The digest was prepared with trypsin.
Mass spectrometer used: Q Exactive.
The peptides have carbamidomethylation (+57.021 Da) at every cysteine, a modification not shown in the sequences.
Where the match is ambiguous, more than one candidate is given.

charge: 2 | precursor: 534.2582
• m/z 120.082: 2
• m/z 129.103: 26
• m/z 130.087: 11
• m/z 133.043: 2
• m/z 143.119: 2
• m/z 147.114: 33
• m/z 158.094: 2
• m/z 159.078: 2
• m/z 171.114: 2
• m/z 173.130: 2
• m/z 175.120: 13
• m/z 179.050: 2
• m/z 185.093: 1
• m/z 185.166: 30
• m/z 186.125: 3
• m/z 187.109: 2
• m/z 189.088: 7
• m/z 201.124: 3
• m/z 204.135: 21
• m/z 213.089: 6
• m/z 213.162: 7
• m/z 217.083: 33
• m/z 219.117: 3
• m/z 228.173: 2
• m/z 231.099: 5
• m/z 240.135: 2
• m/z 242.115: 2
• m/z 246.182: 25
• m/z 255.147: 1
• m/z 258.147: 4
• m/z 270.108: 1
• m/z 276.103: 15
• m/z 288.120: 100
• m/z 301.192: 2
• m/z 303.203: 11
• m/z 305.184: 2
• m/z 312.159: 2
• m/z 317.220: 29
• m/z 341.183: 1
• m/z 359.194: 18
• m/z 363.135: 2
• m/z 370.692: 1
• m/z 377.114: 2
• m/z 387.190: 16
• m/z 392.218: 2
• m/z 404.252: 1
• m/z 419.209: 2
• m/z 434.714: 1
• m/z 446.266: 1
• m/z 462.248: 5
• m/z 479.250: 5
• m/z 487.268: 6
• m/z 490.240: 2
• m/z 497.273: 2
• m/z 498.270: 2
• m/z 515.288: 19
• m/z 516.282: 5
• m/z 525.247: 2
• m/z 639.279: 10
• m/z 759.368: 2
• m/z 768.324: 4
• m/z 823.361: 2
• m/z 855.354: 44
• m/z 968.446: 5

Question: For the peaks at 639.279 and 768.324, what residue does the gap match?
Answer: It works out to 129.045, which fits glutamate (E) (residue mass 129.043).

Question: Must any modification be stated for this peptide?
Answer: None.

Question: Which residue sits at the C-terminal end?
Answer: Lysine (K).

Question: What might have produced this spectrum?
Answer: VLSECSSSAK
How sure: secure, 99%
Also possible: none

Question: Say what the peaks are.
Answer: y8 (855.354), y1 (147.114), a2 (185.166), y1-18 (129.103), y1-17 (130.087), y6 (639.279), b2 (213.162), y5 (479.250), y9 (968.446), y7 (768.324), y2-17 (201.124), y4 (392.218), p-18^2+ (525.247), y3 (305.184), C(cam) immonium (133.043), internal-SEC (377.114)

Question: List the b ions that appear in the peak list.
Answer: b2.

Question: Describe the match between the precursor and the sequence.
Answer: The m/z calculates to 534.2555, so the error is +5.0 ppm.

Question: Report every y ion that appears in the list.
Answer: y1, y3, y4, y5, y6, y7, y8 and y9.